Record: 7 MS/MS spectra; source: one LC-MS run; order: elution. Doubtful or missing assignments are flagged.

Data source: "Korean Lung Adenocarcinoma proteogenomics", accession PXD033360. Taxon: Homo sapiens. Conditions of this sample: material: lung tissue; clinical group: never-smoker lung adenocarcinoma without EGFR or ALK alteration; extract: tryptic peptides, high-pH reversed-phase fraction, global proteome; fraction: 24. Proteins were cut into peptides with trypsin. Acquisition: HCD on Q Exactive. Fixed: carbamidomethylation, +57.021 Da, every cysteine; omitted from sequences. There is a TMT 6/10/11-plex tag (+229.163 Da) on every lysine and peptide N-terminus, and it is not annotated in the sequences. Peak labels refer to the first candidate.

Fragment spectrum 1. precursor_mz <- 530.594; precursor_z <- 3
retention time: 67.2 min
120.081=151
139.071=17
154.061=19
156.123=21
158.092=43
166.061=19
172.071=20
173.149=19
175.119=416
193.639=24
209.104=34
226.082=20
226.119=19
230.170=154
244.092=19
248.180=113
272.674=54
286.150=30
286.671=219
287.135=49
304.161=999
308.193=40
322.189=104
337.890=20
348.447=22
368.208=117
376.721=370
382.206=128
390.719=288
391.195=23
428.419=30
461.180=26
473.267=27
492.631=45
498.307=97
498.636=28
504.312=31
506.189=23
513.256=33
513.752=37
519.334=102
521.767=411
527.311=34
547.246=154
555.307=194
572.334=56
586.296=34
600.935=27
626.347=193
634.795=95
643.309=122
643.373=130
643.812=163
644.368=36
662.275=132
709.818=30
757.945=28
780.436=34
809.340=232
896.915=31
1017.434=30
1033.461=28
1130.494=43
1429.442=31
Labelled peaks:
ion	m/z
y1 +R	175.119
y2 +E	304.161
y4 +QD	547.246
y5 +D	662.275
y6 +F	809.340
y8 +AH	1017.434
b1^2+ +R	193.639
b3 +GE	572.334
b3^2+	286.671
b4 +A	643.373
b4^2+	322.189
b5 +H	780.436
b5^2+	390.719
b7^2+ +FD	521.767
b9^2+ +QD	643.309
y1-17	158.092
y2-18	286.150
y2-17	287.135
b3-17	555.307
b4-17	626.347
b5-17^2+	382.206
b7-17^2+	513.256
b9-17^2+	634.795
int(AH)	209.104
int(DQ)	244.092
int(FDQD)	506.189
Imm-F	120.081
whole tag	230.170
b9^2+ M+1	643.812
Putative peptide: RGEAHFDQDER picked at isotope +1, 99%

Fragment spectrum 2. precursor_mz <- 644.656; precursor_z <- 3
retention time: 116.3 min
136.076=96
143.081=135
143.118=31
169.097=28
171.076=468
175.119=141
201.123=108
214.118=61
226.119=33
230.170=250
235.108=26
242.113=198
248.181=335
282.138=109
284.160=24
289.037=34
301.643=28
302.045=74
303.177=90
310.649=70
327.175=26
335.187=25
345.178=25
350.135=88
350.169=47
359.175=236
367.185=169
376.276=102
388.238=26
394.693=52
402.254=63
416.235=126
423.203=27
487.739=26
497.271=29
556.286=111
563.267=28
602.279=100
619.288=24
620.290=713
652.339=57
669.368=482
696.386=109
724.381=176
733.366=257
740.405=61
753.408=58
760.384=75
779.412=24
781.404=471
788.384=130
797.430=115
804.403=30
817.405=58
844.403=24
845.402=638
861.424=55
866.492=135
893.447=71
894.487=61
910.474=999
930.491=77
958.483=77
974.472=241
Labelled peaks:
ion	m/z
y1 +R	175.119
y3 +GA	303.177
y7	733.366
y7^2+	367.185
y8 +A	804.403
y9 +G	861.424
y10 +P[+15.9949]	974.472
y10^2+	487.739
b2 +GE	416.235
b3 +M[+15.9949]	563.267
b4 +G	620.290
b6 +PA	788.384
b7 +G	845.402
b8 +I	958.483
y7-64	669.368
y7-64^2+	335.187
y8-64	740.405
y9-64	797.430
y9-17	844.403
y10-64	910.474
b4-18	602.279
b6-64	724.381
b7-64	781.404
b8-64	894.487
a2	388.238
a6	760.384
a7	817.405
a8	930.491
int(GPA)	226.119
int(P[+15.9949]GA)	242.113
int(GIP[+15.9949])	284.160
whole tag	230.170
Putative peptide: GEM[+15.9949]GPAGIP[+15.9949]GAP[+15.9949]GLM[+15.9949]GAR, 75%

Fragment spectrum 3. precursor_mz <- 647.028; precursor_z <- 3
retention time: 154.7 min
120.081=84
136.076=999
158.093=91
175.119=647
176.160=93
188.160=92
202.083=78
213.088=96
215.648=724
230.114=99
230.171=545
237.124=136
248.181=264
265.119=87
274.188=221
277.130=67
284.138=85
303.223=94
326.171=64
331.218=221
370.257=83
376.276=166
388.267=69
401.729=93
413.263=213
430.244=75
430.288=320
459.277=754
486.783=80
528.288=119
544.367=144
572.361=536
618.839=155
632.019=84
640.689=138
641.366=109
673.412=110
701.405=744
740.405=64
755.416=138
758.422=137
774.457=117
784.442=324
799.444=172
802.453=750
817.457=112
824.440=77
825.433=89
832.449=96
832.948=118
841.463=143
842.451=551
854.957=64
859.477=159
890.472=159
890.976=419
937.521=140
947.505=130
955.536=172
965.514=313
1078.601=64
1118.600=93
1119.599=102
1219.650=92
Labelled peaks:
ion	m/z
y1 +R	175.119
y2 +V	274.188
y3 +R	430.288
y3^2+	215.648
y7	859.477
y7^2+	430.244
y8^2+ +I	486.783
y10^2+ +TY	618.839
b1 +T	331.218
b2 +Q	459.277
b3 +L	572.361
b4 +E	701.405
b5 +T	802.453
b6 +Y	965.514
b7 +I	1078.601
b12^2+	832.449
y1-17	158.093
y3-17	413.263
y4-17	528.288
y6-17	755.416
y7-18	841.463
y7-17	842.451
y8-17	955.536
y9-17	1118.600
y10-17	1219.650
b5-18	784.442
b6-18	947.505
a1	303.223
a3	544.367
a4	673.412
a5	774.457
a6	937.521
precursor-17^3+	640.689
int(SN)	202.083
int(TY-28)	237.124
int(TY)	265.119
Imm-Y	136.076
whole tag	230.171
b12^2+ M+1	832.948
y9-17 M+1	1119.599
Putative peptide: TQLETYISNLDRVR picked at isotope +2, 99%

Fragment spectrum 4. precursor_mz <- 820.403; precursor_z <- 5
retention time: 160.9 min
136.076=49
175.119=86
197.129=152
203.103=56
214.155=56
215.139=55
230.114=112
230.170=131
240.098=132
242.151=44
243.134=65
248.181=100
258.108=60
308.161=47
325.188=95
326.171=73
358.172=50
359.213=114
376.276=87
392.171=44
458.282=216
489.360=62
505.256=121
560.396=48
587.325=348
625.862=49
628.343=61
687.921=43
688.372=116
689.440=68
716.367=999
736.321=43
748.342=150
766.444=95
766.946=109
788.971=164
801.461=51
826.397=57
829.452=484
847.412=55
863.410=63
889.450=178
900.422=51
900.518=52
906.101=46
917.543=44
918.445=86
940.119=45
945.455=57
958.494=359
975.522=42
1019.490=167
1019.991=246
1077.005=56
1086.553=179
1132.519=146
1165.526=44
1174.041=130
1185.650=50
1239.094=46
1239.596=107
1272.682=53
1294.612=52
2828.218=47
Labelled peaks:
ion	m/z
y1 +R	175.119
y3 +CG	392.171
y4 +L	505.256
y6 +NE	748.342
y7 +V	847.412
y8 +A	918.445
y15^2+	889.450
y17^2+ +ME	1019.490
y18^2+ +D	1077.005
b1 +E	359.213
b2 +V	458.282
b3 +E	587.325
b4 +E	716.367
b5 +L	829.452
b6 +E	958.494
b7 +Q	1086.553
y16-17^2+	945.455
y19-17^2+	1132.519
a4	688.372
a5	801.461
int(LT-18)	197.129
int(QL-28)	214.155
int(LT)	215.139
int(TQ)	230.114
int(EQ-18)	240.098
int(QL)	242.151
int(EL)	243.134
int(EQ)	258.108
int(TQQ)	358.172
whole tag	230.170
y17^2+ M+1	1019.991
Putative peptide: EVEELEQLTQQLM[+15.9949]QDMEHPQRQNVAVNELCGR picked at isotope +1, 95%

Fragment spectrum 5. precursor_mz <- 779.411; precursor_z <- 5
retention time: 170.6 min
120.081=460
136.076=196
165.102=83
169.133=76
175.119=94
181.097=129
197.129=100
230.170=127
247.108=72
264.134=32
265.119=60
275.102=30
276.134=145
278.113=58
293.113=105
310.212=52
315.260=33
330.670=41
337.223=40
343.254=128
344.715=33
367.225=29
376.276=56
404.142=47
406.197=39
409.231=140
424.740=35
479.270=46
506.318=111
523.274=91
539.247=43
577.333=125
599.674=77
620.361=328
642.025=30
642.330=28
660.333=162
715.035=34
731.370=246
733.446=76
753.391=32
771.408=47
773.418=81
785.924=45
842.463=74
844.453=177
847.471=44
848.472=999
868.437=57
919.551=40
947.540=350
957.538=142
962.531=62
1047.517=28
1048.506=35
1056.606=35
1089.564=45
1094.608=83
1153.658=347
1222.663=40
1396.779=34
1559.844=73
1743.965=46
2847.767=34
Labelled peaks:
ion	m/z
y1 +R	175.119
y3 +PH	409.231
y4 +N	523.274
y5 +H	660.333
y5^2+	330.670
y6 +A	731.370
y7 +L	844.453
y8 +L	957.538
y8^2+	479.270
y9 +V	1056.606
y10 +P	1153.658
y10^2+	577.333
y13 +GSV	1396.779
y14 +Y	1559.844
y16 +AL	1743.965
b1 +L	343.254
b2 +Y	506.318
b3 +N	620.361
b4 +L	733.446
b5 +D	848.472
b6 +V	947.540
b7 +F	1094.608
b8 +Q	1222.663
a1	315.260
a6	919.551
int(VP-28)	169.133
int(VP)	197.129
int(YE-28)	265.119
int(YE-18)	275.102
int(FQ)	276.134
int(YN)	278.113
int(YE)	293.113
int(PVL)	310.212
int(YEL)	406.197
Imm-F	120.081
Imm-Y	136.076
whole tag	230.170
Putative peptide: LYNLDVFQYELYNPM[+15.9949]ALYGSVPVLLAHNPHR picked at isotope +1, 80%; or LYNLDVFQYELYNP[+15.9949]MALYGSVPVLLAHNPHR picked at isotope +1, 15%

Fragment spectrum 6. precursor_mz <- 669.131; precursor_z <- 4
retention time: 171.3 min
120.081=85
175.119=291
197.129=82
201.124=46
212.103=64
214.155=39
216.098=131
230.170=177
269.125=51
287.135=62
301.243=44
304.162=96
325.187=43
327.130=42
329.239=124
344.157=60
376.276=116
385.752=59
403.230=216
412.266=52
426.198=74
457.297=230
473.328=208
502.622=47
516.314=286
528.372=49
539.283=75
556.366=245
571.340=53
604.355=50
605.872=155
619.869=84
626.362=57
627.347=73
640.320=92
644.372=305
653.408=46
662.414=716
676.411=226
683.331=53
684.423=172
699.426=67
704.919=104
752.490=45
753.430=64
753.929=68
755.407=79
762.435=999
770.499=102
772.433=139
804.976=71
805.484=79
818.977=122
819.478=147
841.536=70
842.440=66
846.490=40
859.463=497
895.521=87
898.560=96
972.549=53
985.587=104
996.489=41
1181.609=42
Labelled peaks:
ion	m/z
y1 +R	175.119
y2 +E	304.162
y3 +V	403.230
y4 +L	516.314
y5 +Q	644.372
y6 +Q	772.433
y7 +S	859.463
y8 +I	972.549
b1 +V	329.239
b2 +Q	457.297
b3 +V	556.366
b5 +LT	770.499
b6 +A	841.536
b7 +G	898.560
b8 +S	985.587
y2-17	287.135
y5-18	626.362
y5-17	627.347
y6-17	755.407
y7-17	842.440
b5-18	752.490
a1	301.243
a3	528.372
int(AGS)	216.098
int(SQQ)	344.157
whole tag	230.170
Putative peptide: VQVLTAGSLM[+15.9949]GLGDIISQQLVER picked at isotope +1, 99%

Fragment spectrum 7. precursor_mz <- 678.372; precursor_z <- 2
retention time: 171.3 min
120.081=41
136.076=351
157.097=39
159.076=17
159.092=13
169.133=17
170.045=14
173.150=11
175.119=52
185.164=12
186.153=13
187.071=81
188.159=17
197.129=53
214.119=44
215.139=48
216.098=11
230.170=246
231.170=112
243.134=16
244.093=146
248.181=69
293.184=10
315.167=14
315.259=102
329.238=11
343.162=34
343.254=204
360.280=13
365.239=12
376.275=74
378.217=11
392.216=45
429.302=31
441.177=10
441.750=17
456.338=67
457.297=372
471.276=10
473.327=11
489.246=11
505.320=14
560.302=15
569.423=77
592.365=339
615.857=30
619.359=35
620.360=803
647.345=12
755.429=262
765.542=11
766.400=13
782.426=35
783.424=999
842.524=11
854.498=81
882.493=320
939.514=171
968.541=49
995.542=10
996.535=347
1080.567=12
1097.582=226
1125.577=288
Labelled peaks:
ion	m/z
y2 +IV	231.170
b1 +L	343.254
b2 +N	457.297
b3 +Y	620.360
b4 +Y	783.424
b5 +V	882.493
b6 +G	939.514
b7 +G	996.535
b8 +E	1125.577
b4-17	766.400
a1	315.259
a2	429.302
a3	592.365
a4	755.429
a5	854.498
a7	968.541
a8	1097.582
int(VG)	157.097
int(GE-28)	159.076
int(GE)	187.071
int(VGG)	214.119
int(EI-28)	215.139
int(EI)	243.134
int(GGE)	244.093
int(VGGE)	343.162
int(NYY)	441.177
Imm-Y	136.076
whole tag	230.170
Putative peptide: LNYYVGGEIV, 99%